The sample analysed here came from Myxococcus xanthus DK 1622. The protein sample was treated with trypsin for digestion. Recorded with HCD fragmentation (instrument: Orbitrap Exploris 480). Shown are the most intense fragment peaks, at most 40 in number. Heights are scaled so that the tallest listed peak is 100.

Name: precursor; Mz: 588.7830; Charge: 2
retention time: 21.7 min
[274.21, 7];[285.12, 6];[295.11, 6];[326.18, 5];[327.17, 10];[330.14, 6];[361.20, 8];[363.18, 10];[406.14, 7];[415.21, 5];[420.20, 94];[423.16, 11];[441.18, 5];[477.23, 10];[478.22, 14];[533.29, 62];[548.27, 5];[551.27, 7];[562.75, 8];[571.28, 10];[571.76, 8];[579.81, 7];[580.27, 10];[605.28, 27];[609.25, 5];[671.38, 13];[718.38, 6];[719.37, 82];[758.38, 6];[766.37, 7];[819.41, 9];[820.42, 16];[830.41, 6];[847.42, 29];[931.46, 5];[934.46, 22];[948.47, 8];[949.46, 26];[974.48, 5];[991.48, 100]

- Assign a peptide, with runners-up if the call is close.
  1) GQGSQWLGMGR, 99%

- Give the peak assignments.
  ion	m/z
b4	330.14
y3	363.18
y4	420.20
y5	533.29
y10-H2O++	551.27
prec-NH3++	580.27
y6	719.37
y7	847.42
y8	934.46
y9	991.48

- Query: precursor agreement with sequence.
  Theory gives m/z 588.7826; the error is then +0.7 ppm.

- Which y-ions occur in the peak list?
  y3, y4, y5, y6, y7, y8 and y9.

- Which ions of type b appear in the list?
  b4.